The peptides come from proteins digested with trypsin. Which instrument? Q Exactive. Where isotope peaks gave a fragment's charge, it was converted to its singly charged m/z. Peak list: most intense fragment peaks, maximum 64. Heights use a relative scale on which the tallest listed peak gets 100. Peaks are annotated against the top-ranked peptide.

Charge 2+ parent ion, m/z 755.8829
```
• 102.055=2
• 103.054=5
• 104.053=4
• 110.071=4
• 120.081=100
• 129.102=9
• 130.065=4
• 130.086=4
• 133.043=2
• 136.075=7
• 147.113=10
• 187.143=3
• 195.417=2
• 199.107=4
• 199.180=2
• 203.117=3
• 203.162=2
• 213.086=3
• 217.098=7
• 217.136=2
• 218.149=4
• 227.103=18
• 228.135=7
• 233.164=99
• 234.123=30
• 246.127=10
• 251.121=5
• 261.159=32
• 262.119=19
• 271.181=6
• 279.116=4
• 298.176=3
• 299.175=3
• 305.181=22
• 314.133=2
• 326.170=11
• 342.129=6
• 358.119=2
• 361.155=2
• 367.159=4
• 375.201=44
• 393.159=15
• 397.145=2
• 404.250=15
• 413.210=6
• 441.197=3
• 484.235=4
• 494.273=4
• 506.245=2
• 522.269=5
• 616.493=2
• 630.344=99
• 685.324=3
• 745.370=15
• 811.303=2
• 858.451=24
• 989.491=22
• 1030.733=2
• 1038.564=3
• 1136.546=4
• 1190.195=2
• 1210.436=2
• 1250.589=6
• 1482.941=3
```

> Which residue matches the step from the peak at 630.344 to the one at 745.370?
A difference of 115.026 is observed; it matches aspartate (D), residue mass 115.027.

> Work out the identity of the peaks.
y1 147.113, y2 218.149, y3 305.181, y4 404.250, y6 630.344, y7 745.370, y8 858.451, y9 989.491, y10 1136.546, y11 1250.589, b2 261.159, b3 375.201, b4 522.269, y1-H2O 129.102, y1-NH3 130.086, a2 233.164, a4 494.273, PE-CO internal 199.107, DP internal 213.086, PE internal 227.103, IN internal 228.135, NF-CO internal 234.123, FM-CO internal 251.121, NF internal 262.119, FM internal 279.116, LDP internal 326.170, DPE internal 342.129, NFM internal 393.159, DPEV internal 441.197, PEVSA internal 484.235, Imm-E 102.055, Imm-M 104.053, Imm-F 120.081

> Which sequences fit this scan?
#1 FINFMLDPEVSAK [99%]